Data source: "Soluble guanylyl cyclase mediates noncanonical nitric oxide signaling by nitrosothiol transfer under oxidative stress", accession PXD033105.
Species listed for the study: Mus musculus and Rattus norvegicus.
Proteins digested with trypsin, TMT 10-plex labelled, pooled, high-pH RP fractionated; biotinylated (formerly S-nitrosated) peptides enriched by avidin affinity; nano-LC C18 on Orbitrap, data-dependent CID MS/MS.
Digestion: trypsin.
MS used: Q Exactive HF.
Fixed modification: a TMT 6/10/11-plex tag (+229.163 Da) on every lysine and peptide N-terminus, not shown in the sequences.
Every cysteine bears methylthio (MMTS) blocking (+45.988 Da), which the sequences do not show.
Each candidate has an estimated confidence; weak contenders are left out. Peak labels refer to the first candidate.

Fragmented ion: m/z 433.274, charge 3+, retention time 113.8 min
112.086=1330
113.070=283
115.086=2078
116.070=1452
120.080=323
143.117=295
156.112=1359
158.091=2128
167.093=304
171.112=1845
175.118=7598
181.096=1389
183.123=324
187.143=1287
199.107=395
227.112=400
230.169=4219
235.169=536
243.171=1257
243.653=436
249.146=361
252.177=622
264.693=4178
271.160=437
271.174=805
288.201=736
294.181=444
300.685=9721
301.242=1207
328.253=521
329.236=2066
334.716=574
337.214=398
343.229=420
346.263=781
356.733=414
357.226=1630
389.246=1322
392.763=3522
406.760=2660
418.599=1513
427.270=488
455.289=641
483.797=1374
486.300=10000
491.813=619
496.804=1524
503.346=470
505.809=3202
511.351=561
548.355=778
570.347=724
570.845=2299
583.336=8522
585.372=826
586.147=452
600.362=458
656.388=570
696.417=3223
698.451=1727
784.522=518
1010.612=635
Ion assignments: y4 = 486.300, b3^2 = 300.685, b3-17 = 583.336, y1 = 175.118, intact tag = 230.169, b4-17 = 696.417, b7^2 = 505.809, b5^2 = 406.760, y1-17 = 158.091, b1 = 329.236, int(PT-28) = 171.112, y6 = 698.451, b4^2 = 357.226, b7-18^2 = 496.804, int(PT-18) = 181.096, imm R-17 = 112.086, y3 = 389.246, b2^2 = 243.171, a1 = 301.242, y5 = 585.372, y2-17 = 271.174, y2 = 288.201, b6^2 = 455.289, b7 = 1010.612, prec-18^3 = 427.270, b3 = 600.362, y4^2 = 243.653, int(PT) = 199.107
Peptide: VRDIVPTLR
How sure: 99%
PTMs: only the fixed ones; Calculated mass: 1296.8081 Da; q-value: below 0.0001; Measured neutral mass: 1296.800 Da